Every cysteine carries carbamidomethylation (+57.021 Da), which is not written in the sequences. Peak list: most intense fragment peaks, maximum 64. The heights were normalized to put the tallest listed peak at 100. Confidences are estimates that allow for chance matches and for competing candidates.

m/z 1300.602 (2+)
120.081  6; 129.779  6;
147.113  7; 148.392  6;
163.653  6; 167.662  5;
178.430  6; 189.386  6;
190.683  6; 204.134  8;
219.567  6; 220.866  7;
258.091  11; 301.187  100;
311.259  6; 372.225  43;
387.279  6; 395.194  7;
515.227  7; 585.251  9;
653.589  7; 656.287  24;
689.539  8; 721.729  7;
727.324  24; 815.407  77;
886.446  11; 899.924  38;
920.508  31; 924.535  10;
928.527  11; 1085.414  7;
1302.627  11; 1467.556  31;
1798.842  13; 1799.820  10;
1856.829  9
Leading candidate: TEDSGLAAGPPEAAGENFAPCSVAPGK
Assignment confidence: good
Modified residues: only the fixed ones | Explained intensity: 65% | Bond coverage: 7 of 26 | Source protein: FLYWCH family member 2 (FLYWCH2, Q96CP2) | Species: Homo sapiens | Order not fixed by the main ion series: T1-G9, P10-F18, P20-V23
Peak annotations: 301.19 (y3), 815.41 (y8), 372.23 (y4), 899.92 (y18^2), 656.29 (b7-H2O), 727.32 (b8-H2O), 1798.84 (y18), 886.45 (y9), 258.09 (internal PC), 585.25 (b6-H2O), 204.13 (y2), 515.23 (internal PCSVA), 395.19 (internal PPEA), 147.11 (y1), 120.08 (immonium F)

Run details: This one is from Homo sapiens. Conditions of this sample: strain: SH-SY5Y; material: cells; genotype: tetracycline-inducible TrkA expression, induced; treatment: NGF, unstimulated control (SILAC mix); method: Q Exactive, triple SILAC labelling; extract: whole proteome, fractionated; silac time points: 0, 24, 48 h; fraction: F10. The proteins had been digested by trypsin. Dissociation method: HCD.